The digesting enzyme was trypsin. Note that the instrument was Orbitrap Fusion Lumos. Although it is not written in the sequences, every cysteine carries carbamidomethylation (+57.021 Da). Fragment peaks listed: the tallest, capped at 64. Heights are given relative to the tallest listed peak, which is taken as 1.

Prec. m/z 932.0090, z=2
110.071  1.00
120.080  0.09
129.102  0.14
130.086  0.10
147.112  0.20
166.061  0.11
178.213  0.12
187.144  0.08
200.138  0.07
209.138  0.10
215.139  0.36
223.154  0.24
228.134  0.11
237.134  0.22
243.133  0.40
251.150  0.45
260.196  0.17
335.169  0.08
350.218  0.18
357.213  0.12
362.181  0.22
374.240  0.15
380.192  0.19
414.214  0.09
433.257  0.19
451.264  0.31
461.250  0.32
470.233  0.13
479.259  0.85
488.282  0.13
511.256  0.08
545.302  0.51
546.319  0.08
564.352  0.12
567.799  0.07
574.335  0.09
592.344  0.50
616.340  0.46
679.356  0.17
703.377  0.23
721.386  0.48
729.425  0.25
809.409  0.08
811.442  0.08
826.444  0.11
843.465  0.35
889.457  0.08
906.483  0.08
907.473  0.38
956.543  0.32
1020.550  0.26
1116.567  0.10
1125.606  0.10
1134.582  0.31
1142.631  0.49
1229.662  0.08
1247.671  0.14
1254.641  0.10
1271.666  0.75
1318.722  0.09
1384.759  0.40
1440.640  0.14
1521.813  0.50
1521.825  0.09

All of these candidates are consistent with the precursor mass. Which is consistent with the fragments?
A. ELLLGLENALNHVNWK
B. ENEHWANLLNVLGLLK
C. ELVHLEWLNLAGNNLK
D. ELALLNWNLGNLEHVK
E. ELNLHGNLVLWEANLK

ELVHLEWLNLAGNNLK, option C.

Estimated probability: 99%
Labelled peaks:
| m/z | ion |
|---|---|
| 110.071 | imm(H) |
| 129.102 | y1-H2O |
| 130.086 | y1-NH3 |
| 147.112 | y1 |
| 200.138 | int. LN-CO |
| 209.138 | int. VH-CO |
| 215.139 | a2 |
| 223.154 | int. HL-CO |
| 228.134 | int. LN |
| 237.134 | int. VH |
| 243.133 | b2 |
| 251.150 | int. HL |
| 260.196 | y2 |
| 350.218 | int. LVH |
| 357.213 | y3-NH3 |
| 362.181 | int. HLE-H2O |
| 374.240 | y3 |
| 380.192 | int. HLE |
| 414.214 | int. WLN |
| 451.264 | a4 |
| 461.250 | b4-H2O |
| 479.259 | b4 |
| 488.282 | y4 |
| 545.302 | y5 |
| 564.352 | a5 |
| 567.799 | b9²⁺ |
| 574.335 | b5-H2O |
| 592.344 | b5 |
| 616.340 | y6 |
| 703.377 | b6-H2O |
| 721.386 | b6 |
| 729.425 | y7 |
| 826.444 | y8-NH3 |
| 843.465 | y8 |
| 889.457 | b7-H2O |
| 907.473 | b7 |
| 956.543 | y9 |
| 1020.550 | b8 |
| 1125.606 | y10-NH3 |
| 1134.582 | b9 |
| 1142.631 | y10 |
| 1229.662 | b10-H2O |
| 1247.671 | b10 |
| 1254.641 | y11-NH3 |
| 1271.666 | y11 |
| 1318.722 | b11 |
| 1384.759 | y12 |
| 1521.813 | y13 |